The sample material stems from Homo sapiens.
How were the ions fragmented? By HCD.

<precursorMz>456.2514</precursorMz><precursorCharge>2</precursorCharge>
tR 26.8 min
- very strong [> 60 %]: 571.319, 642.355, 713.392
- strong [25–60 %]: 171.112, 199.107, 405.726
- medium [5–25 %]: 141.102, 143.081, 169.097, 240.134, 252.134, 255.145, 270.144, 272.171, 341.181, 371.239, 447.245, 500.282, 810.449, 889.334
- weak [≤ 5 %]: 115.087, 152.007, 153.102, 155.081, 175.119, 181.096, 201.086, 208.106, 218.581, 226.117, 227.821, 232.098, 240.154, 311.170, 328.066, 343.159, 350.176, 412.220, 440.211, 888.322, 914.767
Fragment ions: internal-AA-CO = 115.087; internal-PA-CO = 141.102; internal-AA = 143.081; internal-PA = 169.097; a2+ = 171.112; y1+ = 175.119; b2-H2O+ = 181.096; b2+ = 199.107; internal-AE = 201.086; internal-PAA = 240.134; b3-H2O+ = 252.134; y2-NH3+ = 255.145; b3+ = 270.144; y2+ = 272.171; internal-PAAA = 311.170; b4+ = 341.181; internal-AAAE = 343.159; y3+ = 371.239; y8++ = 405.726; b5+ = 412.220; internal-PAAAE = 440.211; precursor-H2O++ = 447.245; y4+ = 500.282; y5+ = 571.319; y6+ = 642.355; y7+ = 713.392; y8+ = 810.449
Proposed peptide: TPAAAEVPR [very high]
Molecular formula: C39H66N12O13
Precursor error: +1.1 ppm
Share of listed intensity explained: 95%
Precursor neutral mass: 910.488 Da